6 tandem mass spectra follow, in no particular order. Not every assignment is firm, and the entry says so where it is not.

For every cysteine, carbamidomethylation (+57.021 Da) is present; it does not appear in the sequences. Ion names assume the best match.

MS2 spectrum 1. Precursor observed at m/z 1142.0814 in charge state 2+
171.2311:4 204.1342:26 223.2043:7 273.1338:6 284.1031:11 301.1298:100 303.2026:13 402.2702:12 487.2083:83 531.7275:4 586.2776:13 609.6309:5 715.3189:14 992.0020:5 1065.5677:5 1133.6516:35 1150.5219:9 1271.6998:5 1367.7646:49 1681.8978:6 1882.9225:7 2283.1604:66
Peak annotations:
204.1342  y2
273.1338  a2
301.1298  b2
303.2026  y3
402.2702  y4
487.2083  b3
586.2776  b4
715.3189  b5
1133.6516  y11
1367.7646  y13
2283.1604  precursor
Best candidate: YHWVESNPHPAYLTSVVVGK, probable
Calculated monoisotopic mass: 2282.1484 Da | Precursor error: -0.1 ppm

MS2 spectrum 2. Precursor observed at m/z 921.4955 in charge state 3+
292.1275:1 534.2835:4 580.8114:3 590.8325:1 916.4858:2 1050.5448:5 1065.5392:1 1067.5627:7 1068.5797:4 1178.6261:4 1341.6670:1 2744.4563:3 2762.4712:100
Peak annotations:
534.2835  y8 2+
580.8114  b10-H2O 2+
590.8325  y9 2+
1050.5448  y8-NH3
1065.5392  b9
1067.5627  y8
1178.6261  b10
1341.6670  b11
2762.4712  precursor
Best candidate: RMFISTVETIYQIIPYYEALRR, uncertain

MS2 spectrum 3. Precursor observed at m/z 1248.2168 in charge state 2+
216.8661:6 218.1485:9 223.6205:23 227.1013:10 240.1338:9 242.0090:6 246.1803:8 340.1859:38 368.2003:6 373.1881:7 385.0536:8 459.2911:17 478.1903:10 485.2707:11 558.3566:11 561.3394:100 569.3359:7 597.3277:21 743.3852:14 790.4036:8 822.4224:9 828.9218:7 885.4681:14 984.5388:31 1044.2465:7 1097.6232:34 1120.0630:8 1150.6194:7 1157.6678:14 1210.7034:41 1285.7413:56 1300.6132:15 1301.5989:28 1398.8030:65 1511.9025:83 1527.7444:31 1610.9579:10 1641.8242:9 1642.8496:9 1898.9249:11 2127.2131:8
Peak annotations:
218.1485  y2
373.1881  internal-GLMA
459.2911  y4
485.2707  b5
558.3566  y5
885.4681  b9
984.5388  b10
1097.6232  b11
1157.6678  y12
1210.7034  b12
1285.7413  y14
1398.8030  y15
1511.9025  y16
1610.9579  y17
Best candidate: AAVKDGETLVIIGAGGLGLMAVQIAK, probable
Calculated monoisotopic mass: 2494.4193 Da | Precursor error: -0.1 ppm

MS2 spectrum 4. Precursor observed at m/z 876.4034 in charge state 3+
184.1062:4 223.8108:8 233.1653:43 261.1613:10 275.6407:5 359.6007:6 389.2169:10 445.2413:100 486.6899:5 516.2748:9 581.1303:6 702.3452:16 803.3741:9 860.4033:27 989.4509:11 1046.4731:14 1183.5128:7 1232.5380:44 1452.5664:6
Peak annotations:
233.1653  a2
261.1613  b2
389.2169  b3
445.2413  y4
516.2748  y5
702.3452  y7
803.3741  y8
860.4033  y9
989.4509  y10
1046.4731  y11
1183.5128  b10
1232.5380  y13
Best candidate: FIQMTDKGDM(ox)LVGEGEGTGEAPNSK, uncertain; alternatively FIQM(ox)TDKGDMLVGEGEGTGEAPNSK, uncertain

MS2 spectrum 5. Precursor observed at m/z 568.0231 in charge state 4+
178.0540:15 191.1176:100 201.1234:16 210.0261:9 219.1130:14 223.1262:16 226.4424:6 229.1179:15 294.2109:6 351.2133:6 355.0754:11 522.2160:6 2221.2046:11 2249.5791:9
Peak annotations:
191.1176  a2
201.1234  internal-LD-CO
219.1130  b2
229.1179  internal-LD
Best candidate: AFLDIYHTHEEYSVNM(ox)RK, uncertain

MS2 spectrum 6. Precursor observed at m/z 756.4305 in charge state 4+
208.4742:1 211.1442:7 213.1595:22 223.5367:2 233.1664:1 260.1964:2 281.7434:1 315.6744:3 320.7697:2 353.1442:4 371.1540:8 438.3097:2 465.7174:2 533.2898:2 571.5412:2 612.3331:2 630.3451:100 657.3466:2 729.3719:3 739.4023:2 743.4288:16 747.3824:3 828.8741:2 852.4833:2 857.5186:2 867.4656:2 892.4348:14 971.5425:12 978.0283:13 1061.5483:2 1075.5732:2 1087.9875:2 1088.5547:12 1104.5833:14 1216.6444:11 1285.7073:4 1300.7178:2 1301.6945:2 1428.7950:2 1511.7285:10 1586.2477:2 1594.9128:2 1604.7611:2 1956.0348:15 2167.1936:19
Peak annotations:
211.1442  internal-IP
213.1595  b2
260.1964  y2
315.6744  y6 2+
371.1540  internal-PGSE
438.3097  internal-VKPI
533.2898  y5
612.3331  y6-H2O
630.3451  y6
729.3719  internal-PNDRVF
743.4288  y7
971.5425  y9
1075.5732  b20-NH3 2+
1104.5833  b9
1285.7073  y13
1300.7178  b11
1428.7950  b12
1594.9128  y16
2167.1936  b20
Best candidate: VIPNDRVFYPVKPIVGTGVDILPGSELK, probable
Calculated monoisotopic mass: 3021.6903 Da | Precursor error: +0.9 ppm

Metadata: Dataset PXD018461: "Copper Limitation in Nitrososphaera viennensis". The sample comes from Nitrososphaera viennensis EN76. The protease here was trypsin. The instrument was Q Exactive Plus. Note that fragments of known charge are reported as if singly charged.